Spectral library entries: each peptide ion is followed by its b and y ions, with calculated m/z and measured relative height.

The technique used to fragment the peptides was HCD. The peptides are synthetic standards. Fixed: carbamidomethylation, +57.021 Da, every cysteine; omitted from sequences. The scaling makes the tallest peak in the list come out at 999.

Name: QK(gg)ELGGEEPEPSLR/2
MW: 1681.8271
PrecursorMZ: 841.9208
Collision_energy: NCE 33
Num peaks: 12
175.1190 110 y1
371.2037 80 b2
375.2350 40 y3
472.2878 599 y4
500.2463 120 b3
698.3832 649 y6
827.4258 230 y7
956.4683 80 y8
1013.4898 290 y9
1070.5112 999 y10
1183.5953 519 y11
1312.6379 539 y12

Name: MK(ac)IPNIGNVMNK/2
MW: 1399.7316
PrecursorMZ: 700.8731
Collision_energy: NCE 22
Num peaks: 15
147.1128 20 y1
261.1557 20 y2
302.1533 460 b2
392.1962 20 y3
415.2374 629 b3
493.7580 20 y9^2
550.3000 60 y10^2
635.3528 30 y11^2
662.3290 70 y6
739.4171 50 b6
986.5088 999 y9
1009.5499 20 b9
1099.5929 240 y10
1140.5905 20 b10
1254.6333 20 b11

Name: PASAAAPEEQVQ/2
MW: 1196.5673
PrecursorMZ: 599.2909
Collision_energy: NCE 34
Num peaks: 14
147.0764 999 y1
169.0972 170 b2
246.1448 360 y2
256.1292 210 b3
327.1663 200 b4
374.2034 20 y3
398.2034 400 b5
469.2405 669 b6
566.2933 30 b7
695.3359 150 b8
729.3414 120 y6
800.3785 20 y7
824.3785 90 b9
952.4371 110 b10

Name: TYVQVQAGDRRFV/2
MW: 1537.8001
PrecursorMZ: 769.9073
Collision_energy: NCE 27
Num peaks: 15
265.1183 190 b2
364.1867 140 b3
421.2558 50 y3
474.7541 40 y8^2
492.2453 130 b4
524.2883 50 y9^2
577.3569 999 y4
588.3176 60 y10^2
591.3137 210 b5
637.8336 300 b11^2
711.3679 110 b12^2
719.3723 130 b6
749.4053 50 y6
790.4094 50 b7
962.4578 300 b9

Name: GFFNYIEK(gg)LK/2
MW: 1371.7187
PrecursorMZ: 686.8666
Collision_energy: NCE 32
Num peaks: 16
147.1128 170 y1
205.0972 350 b2
260.1969 170 y2
352.1656 140 b3
466.2085 80 b4
502.3347 380 y3
511.2875 30 y7^2
584.8217 40 y8^2
629.2719 120 b5
631.3774 859 y4
658.3559 20 y9^2
742.3559 30 b6
744.4614 999 y5
907.5247 899 y6
1021.5677 869 y7
1168.6361 340 y8

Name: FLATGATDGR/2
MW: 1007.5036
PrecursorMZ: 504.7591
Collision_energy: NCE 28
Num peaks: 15
175.1190 10 y1
232.1404 150 y2
261.1598 549 b2
332.1969 130 b3
339.1643 30 y7^2
347.1674 20 y3
374.6828 20 y8^2
431.2249 10 y9^2
433.2445 30 b4
448.2150 70 y4
519.2521 70 y5
576.2736 340 y6
677.3213 430 y7
748.3584 999 y8
861.4424 60 y9

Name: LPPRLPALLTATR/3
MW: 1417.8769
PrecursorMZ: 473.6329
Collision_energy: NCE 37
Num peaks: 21
175.1190 280 y1
211.1441 899 b2
224.6293 10 y4^2
232.6526 20 b4^2
276.1666 50 y2
308.1969 40 b3
347.2037 130 y3
373.2396 50 b7^2
429.7816 20 b8^2
448.2514 420 y4
464.2980 50 b4
556.3510 50 y10^2
561.3355 240 y5
577.3820 20 b5
604.8773 999 y11^2
653.4037 330 y12^2
674.4348 60 b6
745.4719 260 b7
842.5094 160 y8
858.5560 80 b8
955.5935 80 y9

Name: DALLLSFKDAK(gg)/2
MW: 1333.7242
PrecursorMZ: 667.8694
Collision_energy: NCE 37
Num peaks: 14
187.0713 539 b2
261.1557 200 y1
300.1554 999 b3
332.1928 150 y2
413.2395 190 b4
447.2198 120 y3
518.2953 20 y8^2
526.3235 20 b5
575.3148 250 y4
722.3832 180 y5
809.4152 380 y6
922.4993 280 y7
1003.5459 20 b9
1035.5834 90 y8

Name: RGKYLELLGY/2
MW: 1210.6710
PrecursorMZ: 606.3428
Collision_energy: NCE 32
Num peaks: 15
182.0812 589 y1
239.1026 559 y2
309.6897 60 b5^2
342.2248 50 b3
352.1867 170 y3
374.2110 160 b6^2
430.7531 969 b7^2
487.2951 400 b8^2
505.2881 110 b4
515.8058 80 b9^2
618.3722 270 b5
747.4148 729 b6
860.4988 999 b7
973.5829 350 b8
1030.6044 160 b9

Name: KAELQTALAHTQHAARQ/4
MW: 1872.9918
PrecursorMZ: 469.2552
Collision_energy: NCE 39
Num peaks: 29
147.0764 110 y1
200.1394 140 b2
285.6659 60 b5^2
291.6590 130 y5^2
303.1775 100 y2
316.8301 80 y8^3
329.1819 350 b3
336.1898 30 b6^2
340.5092 30 y9^3
374.2146 360 y3
378.2039 60 y10^3
406.2121 150 y7^2
442.2660 619 b4
445.2518 679 y4
474.7415 739 y8^2
510.2601 480 y9^2
566.8021 340 y10^2
570.3246 220 b5
582.3107 779 y5
602.3207 210 y11^2
652.8445 120 y12^2
671.3723 130 b6
710.3693 579 y6
742.4094 100 b7
811.4169 999 y7
926.5306 20 b9
948.4758 250 y8
1019.5129 140 y9
1132.5970 30 y10

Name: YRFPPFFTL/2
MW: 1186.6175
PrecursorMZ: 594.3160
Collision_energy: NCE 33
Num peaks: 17
132.1019 140 y1
233.1496 579 y2
282.6501 110 b4^2
320.1717 130 b2
331.1765 100 b5^2
380.2180 30 y3
404.7107 130 b6^2
467.2401 230 b3
478.2449 50 b7^2
528.7687 60 b8^2
564.2929 50 b4
624.3392 20 y5
661.3456 20 b5
721.3920 50 y6
808.4141 999 b6
955.4825 589 b7
1056.5302 80 b8